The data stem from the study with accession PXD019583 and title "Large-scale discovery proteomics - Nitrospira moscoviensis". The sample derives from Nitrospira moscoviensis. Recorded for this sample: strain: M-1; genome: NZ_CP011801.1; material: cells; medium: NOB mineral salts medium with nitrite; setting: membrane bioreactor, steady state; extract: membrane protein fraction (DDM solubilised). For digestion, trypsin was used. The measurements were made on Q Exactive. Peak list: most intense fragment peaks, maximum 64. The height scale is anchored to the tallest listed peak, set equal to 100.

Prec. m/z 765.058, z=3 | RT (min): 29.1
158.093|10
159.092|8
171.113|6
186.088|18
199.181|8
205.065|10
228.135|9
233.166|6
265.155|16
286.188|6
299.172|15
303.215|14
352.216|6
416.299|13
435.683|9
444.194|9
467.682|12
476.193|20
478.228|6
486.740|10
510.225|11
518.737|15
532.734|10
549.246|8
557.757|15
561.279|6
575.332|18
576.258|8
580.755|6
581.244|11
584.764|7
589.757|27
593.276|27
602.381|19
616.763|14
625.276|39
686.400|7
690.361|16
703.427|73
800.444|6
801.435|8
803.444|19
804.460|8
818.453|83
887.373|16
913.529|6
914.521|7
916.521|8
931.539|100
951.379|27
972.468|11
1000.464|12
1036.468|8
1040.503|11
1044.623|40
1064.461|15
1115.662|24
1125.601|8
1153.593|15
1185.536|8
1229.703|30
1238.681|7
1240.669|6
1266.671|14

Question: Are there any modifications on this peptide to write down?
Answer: Yes, the peptide carries oxidation on M1 and oxidation on M6.

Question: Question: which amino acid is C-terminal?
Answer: Lysine, written K.

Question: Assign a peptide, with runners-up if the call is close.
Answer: M[Oxidation]GNTRM[Oxidation]NGGINALLDTWIRK (high, 99%)

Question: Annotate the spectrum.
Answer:
931.539	y7
818.453	y6
703.427	y5
1044.623	y8
625.276	b12^2
1229.703	y10
589.757	b11^2
951.379	b9
1115.662	y9
476.193	b9^2
602.381	y4
186.088	int(NA)
299.172	int(INA)
1064.461	b10
616.763	b12-17^2
303.215	y2
416.299	y3
1000.464	b10-64
467.682	b9-17^2
581.244	b11-17^2
205.065	b2
532.734	b10^2
158.093	int(NA-28)
228.135	int(IN)
159.092	W immonium
801.435	y6-17
576.258	b5
1036.468	a10
686.400	y5-17
580.755	b11-18^2
913.529	y7-18
286.188	y2-17
352.216	y5^2
800.444	y6-18
171.113	int(GI)